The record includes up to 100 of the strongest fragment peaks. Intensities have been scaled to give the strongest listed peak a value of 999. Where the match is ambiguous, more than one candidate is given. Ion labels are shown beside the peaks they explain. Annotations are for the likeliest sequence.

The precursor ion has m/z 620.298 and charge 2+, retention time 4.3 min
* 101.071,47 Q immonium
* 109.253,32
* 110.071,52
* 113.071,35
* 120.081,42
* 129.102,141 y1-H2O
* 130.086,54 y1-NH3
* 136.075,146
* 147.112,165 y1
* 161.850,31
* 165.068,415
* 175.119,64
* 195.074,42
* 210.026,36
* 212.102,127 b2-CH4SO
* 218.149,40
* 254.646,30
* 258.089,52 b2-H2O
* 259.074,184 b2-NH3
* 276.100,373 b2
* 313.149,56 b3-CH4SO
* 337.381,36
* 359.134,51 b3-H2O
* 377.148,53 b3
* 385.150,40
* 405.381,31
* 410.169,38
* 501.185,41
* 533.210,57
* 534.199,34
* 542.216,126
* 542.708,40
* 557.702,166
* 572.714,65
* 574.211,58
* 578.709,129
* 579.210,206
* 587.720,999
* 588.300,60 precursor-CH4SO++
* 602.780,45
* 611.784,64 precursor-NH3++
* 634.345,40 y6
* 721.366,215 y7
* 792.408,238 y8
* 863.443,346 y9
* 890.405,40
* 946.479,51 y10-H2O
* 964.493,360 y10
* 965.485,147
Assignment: M(ox)QTAASSSALEK
P(correct): 0.99
PTMs: oxidation on M1; Chemical formula: C49H86N14O21S; Calculated mass: 1238.5813 Da; Precursor neutral mass: 1238.581 Da; Specificity: one end was not made by the enzyme; Order taken from the database: M1-Q2, S7-E11

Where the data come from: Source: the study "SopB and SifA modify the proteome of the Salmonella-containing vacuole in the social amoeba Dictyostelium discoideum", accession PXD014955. Organisms in this study: Dictyostelium discoideum and Salmonella enterica subsp. enterica serovar Typhimurium str. 14028S. Experimental condition: fraction: gel slice 6. Proteins were subjected to digestion with trypsin. The mass spectrometer used was Q Exactive, with HCD as the fragmentation method.